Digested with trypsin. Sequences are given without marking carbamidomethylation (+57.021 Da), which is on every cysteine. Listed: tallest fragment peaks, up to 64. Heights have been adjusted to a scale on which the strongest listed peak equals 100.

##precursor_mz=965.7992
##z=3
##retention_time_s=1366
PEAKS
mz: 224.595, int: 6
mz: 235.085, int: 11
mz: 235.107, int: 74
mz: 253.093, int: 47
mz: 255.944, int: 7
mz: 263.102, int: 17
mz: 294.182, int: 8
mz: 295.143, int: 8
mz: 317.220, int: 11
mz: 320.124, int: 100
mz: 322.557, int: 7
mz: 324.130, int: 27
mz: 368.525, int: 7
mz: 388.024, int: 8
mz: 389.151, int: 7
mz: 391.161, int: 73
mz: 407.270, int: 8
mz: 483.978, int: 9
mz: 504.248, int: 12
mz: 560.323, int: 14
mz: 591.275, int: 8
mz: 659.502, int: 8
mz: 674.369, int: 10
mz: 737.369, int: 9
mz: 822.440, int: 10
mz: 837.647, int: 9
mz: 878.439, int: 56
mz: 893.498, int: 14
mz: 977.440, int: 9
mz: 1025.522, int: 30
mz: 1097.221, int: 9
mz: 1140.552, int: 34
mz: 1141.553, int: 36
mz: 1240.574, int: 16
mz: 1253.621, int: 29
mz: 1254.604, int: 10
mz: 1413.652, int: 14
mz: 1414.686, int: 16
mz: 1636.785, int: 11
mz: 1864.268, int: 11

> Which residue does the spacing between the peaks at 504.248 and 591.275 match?
The observed gap, 87.027, agrees with the residue mass of serine (S), 87.032.

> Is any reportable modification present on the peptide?
None.

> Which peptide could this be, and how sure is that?
  DFGAISIENHGVLECLDFGFNGWGLK - 0.99

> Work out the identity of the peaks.
a2 at 235.107; b2 at 263.102; y3 at 317.220; b3 at 320.124; internal CLD at 389.151; b4 at 391.161; b5 at 504.248; y5 at 560.323; b6 at 591.275; y6 at 674.369; y8 at 878.439; y9 at 1025.522; y10 at 1140.552; y10 M+1 at 1141.553; b12 at 1240.574; y11 at 1253.621; y12 at 1413.652